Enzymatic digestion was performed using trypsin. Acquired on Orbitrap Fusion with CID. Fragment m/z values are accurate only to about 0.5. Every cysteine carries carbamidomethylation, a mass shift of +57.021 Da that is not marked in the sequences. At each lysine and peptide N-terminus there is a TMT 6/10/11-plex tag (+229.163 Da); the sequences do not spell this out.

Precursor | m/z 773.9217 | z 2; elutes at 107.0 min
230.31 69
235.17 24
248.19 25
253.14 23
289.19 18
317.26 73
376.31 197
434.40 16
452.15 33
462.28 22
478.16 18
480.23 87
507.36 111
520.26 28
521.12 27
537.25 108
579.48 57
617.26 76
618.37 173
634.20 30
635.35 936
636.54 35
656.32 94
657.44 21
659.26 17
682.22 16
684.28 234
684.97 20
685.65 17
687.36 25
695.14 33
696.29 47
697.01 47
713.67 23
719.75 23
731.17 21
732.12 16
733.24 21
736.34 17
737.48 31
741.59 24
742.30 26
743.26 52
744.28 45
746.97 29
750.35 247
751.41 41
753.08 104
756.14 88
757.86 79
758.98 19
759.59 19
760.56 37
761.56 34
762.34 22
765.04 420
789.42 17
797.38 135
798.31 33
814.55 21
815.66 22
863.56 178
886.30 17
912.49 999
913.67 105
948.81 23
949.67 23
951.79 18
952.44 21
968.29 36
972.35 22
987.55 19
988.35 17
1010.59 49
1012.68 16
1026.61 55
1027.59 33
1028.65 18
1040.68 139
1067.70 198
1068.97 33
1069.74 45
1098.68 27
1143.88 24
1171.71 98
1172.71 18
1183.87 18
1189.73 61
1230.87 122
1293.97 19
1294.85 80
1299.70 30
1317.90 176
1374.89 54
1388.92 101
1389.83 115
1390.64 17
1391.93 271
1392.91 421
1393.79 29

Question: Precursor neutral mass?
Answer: 1545.829 Da, calculated as (m/z − 1.00728) × 2.

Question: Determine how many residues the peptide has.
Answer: Length: 9 residues.

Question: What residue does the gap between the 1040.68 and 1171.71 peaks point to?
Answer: The step is 131.03; methionine (M) has residue mass 131.04 and matches it.

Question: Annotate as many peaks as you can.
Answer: {"b1": 317.26, "y1": 376.31, "a2": 452.15, "b2-H2O": 462.28, "b2": 480.23, "y2": 507.36, "b3": 537.25, "y3-NH3": 618.37, "y3": 635.35, "y3 iso1": 636.54, "a4": 656.32, "b4": 684.28, "y4": 750.35, "y4 iso1": 751.41, "precursor-H2O^2": 765.04, "b5": 797.38, "b5 iso1": 798.31, "y5": 863.56, "b6": 912.49, "b6 iso1": 913.67, "y6": 1010.59, "b7": 1040.68, "y7": 1067.70, "b8": 1171.71, "b8 iso1": 1172.71, "y8": 1230.87}

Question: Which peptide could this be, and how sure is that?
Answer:
* SYGFLDQMK 0.99

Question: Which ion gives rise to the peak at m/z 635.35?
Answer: At m/z 635.35 the ion is y3, which denotes the last 3 residues (QMK), charge 1+.